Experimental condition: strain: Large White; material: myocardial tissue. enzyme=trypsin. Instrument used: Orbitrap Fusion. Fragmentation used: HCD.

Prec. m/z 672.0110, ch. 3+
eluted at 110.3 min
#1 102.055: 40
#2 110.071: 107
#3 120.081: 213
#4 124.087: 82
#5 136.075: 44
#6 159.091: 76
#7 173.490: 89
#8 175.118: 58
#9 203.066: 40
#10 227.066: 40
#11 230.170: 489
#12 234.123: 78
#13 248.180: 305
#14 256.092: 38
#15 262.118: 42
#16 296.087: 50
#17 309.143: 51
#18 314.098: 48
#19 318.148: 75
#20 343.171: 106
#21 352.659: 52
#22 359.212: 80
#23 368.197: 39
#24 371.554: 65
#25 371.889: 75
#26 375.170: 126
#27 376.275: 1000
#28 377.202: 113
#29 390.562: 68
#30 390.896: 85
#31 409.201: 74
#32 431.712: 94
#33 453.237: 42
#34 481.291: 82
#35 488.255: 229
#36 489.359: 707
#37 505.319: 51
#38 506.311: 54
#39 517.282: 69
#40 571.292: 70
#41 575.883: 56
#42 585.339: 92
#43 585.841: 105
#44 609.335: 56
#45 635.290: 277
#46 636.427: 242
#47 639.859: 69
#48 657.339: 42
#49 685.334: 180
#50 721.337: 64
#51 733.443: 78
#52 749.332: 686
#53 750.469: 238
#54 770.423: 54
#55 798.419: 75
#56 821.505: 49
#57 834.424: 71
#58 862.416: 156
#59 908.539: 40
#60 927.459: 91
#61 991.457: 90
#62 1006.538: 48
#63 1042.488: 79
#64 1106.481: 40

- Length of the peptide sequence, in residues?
  Peptide length = 13 residues.

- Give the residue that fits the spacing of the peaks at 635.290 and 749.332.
  The two peaks differ by 114.042; this matches asparagine (N), residue mass 114.043.

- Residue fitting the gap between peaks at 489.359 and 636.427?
  Observed 147.068, residue mass 147.068, matched to phenylalanine (F).

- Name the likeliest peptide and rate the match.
  [TMT6plex]-EEM[Oxidation]NLEDSANFIK[TMT6plex] (confidence 0.99)

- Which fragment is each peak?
  102.055 Imm-E, 120.081 Imm-F, 203.066 internal DS, 230.170 cleaved tag, 234.123 internal NF-CO, 262.118 internal NF, 359.212 b1, 375.170 internal M[Oxidation]NL, 376.275 y1, 488.255 b2, 489.359 y2, 571.292 b3-CH4SO, 635.290 b3, 636.427 y3, 685.334 b4-CH4SO, 721.337 a4, 733.443 y4-NH3, 749.332 b4, 750.469 y4, 798.419 b5-CH4SO, 821.505 y5, 834.424 a5, 862.416 b5, 908.539 y6, 927.459 b6-CH4SO, 991.457 b6, 1006.538 y7-NH3, 1042.488 b7-CH4SO, 1106.481 b7